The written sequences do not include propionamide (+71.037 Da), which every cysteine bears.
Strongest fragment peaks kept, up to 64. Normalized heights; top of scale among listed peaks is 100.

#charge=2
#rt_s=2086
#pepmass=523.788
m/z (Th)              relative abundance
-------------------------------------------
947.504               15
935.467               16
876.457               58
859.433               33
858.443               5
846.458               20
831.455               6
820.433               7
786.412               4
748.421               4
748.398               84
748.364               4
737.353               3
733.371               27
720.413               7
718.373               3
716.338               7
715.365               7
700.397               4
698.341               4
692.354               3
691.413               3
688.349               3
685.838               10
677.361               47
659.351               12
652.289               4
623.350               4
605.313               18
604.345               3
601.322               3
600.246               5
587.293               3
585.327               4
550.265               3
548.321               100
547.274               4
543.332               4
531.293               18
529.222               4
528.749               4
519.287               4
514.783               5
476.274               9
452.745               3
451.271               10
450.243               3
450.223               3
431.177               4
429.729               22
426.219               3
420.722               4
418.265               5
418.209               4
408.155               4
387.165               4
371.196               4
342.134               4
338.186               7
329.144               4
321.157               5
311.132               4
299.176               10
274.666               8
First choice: GIQAEPLYR
Confidence: very high
Alternative assignments: -
PTMs: none; Molecular formula: C47H75N13O14; Explained intensity: 60%; Protein match: Microtubule-associated protein 1A (MAP1A, P78559); Protein's organism: Homo sapiens; Specificity: one end was not made by the enzyme; Order taken from the database: G1-I2, Y8-R9
Interpreted peaks:
  274.666 y4++
  299.176 b3
  321.157 y2-NH3
  338.186 y2
  429.729 y7-H2O++
  451.271 y3
  514.783 precursor-H2O++
  531.293 y4-NH3
  548.321 y4
  659.351 y5-H2O
  677.361 y5
  692.354 b7-NH3
  748.398 y6
  858.443 y7-H2O
  859.433 y7-NH3
  876.457 y7

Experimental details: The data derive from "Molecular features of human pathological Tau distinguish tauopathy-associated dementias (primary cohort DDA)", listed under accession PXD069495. Organism: Homo sapiens. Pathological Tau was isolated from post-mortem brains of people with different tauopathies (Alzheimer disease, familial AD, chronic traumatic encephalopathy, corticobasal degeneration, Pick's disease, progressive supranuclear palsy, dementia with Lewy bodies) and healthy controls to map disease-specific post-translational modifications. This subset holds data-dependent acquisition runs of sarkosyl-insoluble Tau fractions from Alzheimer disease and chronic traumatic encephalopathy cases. Digested with trypsin. Note that the instrument was timsTOF Pro.